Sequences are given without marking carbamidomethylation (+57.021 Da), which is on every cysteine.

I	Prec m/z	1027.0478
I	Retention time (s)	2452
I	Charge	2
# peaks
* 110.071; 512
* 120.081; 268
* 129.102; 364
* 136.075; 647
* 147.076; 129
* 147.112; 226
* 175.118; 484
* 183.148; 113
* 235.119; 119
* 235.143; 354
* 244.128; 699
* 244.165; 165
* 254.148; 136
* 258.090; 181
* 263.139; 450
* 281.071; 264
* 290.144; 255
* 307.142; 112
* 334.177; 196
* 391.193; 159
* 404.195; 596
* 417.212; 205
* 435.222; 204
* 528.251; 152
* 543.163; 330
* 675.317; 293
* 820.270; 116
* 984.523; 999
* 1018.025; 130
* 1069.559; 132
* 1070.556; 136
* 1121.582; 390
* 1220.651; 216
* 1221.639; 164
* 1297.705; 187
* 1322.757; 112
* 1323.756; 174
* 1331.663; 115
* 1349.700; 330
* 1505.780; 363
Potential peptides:
1. YVATLGVEVHPLVFHTN[+0.9840]R (almost certain, 99%)
Mods: deamidation on N17
Mass error: +0.9 ppm
Matched intensity: 61%
Cleavages seen: 13 of 17
Protein match: GTP-binding nuclear protein Ran (RAN, P62826)
Location: 39-56
Observed mass: 2052.081 Da
Identified fragments:
y(8) 984.523
imm Y 136.075
imm H 110.071
y(1) 175.118
b(2) 263.139
y(9) 1121.582
y(13) 1505.780
a(2) 235.143
y(11) 1349.700
y(5) 675.317
imm F 120.081
y(2) 290.144
y(10) 1220.651
b(4)-H2O 417.212
b(4) 435.222
b(3) 334.177
y(3) 391.193
y(4) 528.251
b(10) 13C 1070.556
b(10) 1069.559
internal-HP 235.119

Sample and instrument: The specimen is from Homo sapiens. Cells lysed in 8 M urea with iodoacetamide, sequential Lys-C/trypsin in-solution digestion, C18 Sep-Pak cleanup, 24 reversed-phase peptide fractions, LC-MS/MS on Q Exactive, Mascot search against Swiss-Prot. Sample details: run type: fraction series; strain: MHCC97H; material: cells; health: hepatocellular carcinoma; method: Q Exactive, data-dependent LC-MS/MS. How were the ions fragmented? By HCD.